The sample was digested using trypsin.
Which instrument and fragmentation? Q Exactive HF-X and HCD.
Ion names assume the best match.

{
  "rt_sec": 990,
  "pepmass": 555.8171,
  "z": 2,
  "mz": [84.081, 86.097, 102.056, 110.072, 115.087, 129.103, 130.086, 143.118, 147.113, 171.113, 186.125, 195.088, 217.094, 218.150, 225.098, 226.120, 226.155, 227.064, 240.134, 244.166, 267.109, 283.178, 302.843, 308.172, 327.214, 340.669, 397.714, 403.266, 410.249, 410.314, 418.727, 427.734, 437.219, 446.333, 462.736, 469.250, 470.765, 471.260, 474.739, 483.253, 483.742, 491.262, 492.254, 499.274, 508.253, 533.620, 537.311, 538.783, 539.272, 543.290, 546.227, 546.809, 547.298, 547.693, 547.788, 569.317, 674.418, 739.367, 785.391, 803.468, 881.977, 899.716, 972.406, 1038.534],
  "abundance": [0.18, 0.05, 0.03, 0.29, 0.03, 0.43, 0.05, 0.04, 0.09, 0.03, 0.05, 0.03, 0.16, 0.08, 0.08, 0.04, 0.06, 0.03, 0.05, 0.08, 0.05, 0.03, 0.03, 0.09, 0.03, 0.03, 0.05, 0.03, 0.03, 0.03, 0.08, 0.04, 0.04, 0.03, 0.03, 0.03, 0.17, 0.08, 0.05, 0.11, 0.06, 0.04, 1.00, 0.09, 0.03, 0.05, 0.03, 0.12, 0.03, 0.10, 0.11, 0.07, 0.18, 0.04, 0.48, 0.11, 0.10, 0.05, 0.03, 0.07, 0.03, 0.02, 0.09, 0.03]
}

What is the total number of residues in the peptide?
Peptide length = 11 residues.

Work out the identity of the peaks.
{"y1 +K": 147.113, "y2 +A": 218.150, "y4 +GK": 403.266, "y7 +ATV": 674.418, "y8 +E": 803.468, "y9^2 +H": 470.765, "y10^2 +G": 499.274, "b2 +LG": 171.113, "b3 +H": 308.172, "b4 +E": 437.219, "b5 +A": 508.253, "y1-H2O": 129.103, "y1-NH3": 130.086, "a2": 143.118, "prec-H2O^2": 546.809, "prec-NH3^2": 547.298, "immonium K-NH3": 84.081, "immonium L/I": 86.097, "immonium E": 102.056, "immonium H": 110.072}

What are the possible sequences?
LGHEATVGKAK, 99%
Another precursor seems to contribute: GLRSEHREK [z=2] - b3 327.214, b5 543.290, y4 569.317, y6 785.391